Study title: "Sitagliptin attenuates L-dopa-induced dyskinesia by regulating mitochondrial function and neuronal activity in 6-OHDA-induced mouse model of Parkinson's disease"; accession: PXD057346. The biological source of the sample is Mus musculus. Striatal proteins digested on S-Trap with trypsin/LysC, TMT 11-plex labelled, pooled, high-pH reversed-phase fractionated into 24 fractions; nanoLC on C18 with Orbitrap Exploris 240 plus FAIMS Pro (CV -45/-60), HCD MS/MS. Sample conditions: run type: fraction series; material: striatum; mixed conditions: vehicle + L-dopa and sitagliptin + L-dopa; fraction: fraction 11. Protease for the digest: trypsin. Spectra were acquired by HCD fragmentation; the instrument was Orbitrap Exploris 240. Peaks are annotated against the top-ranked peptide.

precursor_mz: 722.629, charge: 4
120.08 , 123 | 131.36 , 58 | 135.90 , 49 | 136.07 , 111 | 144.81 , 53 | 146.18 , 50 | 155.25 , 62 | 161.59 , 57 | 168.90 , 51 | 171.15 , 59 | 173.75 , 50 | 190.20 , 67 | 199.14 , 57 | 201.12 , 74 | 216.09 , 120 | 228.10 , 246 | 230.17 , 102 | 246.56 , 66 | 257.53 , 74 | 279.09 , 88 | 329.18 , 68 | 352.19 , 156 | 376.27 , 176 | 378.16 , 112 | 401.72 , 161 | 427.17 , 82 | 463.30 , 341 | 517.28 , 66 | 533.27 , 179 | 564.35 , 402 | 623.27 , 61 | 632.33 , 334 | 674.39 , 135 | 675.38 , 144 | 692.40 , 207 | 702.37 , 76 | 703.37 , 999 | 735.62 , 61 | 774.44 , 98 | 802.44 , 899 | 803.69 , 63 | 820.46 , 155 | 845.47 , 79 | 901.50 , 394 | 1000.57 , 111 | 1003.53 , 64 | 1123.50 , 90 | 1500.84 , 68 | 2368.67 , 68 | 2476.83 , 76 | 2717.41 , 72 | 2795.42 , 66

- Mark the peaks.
  376.27 = y1 +K[+229.1629], 463.30 = y2 +S, 564.35 = y3 +T, 692.40 = y4 +Q, 820.46 = y5 +Q, 533.27 = b3 +[+229.1629]-DST, 632.33 = b4 +V, 703.37 = b5 +A, 802.44 = b6 +V, 901.50 = b7 +V, 1000.57 = b8 +V, 674.39 = y4-H2O, 675.38 = y4-NH3, 401.72 = y5-H2O++, 774.44 = a6, 171.15 = VV-CO internal, 199.14 = VV internal, 201.12 = TV internal, 216.09 = TN internal, 279.09 = YD internal, 329.18 = ITN internal, 378.16 = VYD internal, 120.08 = immonium F, 136.07 = immonium Y, 230.17 = whole tag

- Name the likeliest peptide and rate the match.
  {"[+229.1629]-DSTVAVVVYDITNLNSFQQTSK[+229.1629]": "99%"}

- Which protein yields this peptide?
  Ras-related protein Rab-6B (Rab6b, P61294), residues 85 to 106.

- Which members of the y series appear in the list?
  y1, y2, y3, y4 and y5.

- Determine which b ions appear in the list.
  b3, b4, b5, b6, b7 and b8.

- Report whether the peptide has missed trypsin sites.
  None.